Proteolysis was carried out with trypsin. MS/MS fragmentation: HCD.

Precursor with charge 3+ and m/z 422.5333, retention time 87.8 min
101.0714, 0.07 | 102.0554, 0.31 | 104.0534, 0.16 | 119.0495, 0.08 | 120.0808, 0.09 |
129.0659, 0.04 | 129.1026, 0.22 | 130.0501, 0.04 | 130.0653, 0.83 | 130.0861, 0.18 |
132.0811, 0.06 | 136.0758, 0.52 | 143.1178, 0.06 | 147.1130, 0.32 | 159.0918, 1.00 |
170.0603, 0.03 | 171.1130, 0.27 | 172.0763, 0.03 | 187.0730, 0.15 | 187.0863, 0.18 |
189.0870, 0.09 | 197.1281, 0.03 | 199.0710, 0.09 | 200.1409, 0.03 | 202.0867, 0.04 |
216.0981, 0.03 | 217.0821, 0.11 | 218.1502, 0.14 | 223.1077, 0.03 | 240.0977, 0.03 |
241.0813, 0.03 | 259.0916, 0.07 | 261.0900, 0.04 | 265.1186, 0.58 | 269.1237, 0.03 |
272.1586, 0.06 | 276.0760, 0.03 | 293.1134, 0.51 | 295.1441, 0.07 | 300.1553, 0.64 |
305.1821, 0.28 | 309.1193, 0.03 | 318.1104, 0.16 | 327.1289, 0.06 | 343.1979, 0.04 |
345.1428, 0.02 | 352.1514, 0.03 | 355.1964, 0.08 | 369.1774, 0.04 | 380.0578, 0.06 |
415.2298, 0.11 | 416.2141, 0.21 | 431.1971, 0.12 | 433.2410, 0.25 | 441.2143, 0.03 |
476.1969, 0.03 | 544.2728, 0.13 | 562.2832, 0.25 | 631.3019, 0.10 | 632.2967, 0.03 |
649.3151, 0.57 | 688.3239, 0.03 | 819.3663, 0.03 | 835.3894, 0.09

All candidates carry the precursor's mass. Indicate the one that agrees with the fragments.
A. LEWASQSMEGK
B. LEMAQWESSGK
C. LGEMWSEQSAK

C. Matched fragment ions of the b and y series: 1 for A, 1 for B and 10 for C.

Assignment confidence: 0.99
Ion assignments: {"159.0918": "W immonium", "300.1553": "b3", "649.3151": "y6", "147.1130": "y1", "102.0554": "E immonium", "305.1821": "y3", "171.1130": "b2", "433.2410": "y4", "562.2832": "y5", "129.1026": "y1-H2O", "416.2141": "y4-NH3", "130.0861": "y1-NH3", "104.0534": "M immonium", "318.1104": "internal GEM", "187.0730": "internal GE", "218.1502": "y2", "544.2728": "y5-H2O", "431.1971": "b4", "415.2298": "y4-H2O", "217.0821": "internal SE", "631.3019": "y6-H2O", "199.0710": "internal SE-H2O", "189.0870": "internal SE-CO", "835.3894": "y7", "101.0714": "Q immonium", "327.1289": "internal SEQ-H2O", "143.1178": "a2", "272.1586": "a3", "261.0900": "internal EM", "216.0981": "internal QS", "200.1409": "y2-H2O", "345.1428": "internal SEQ"}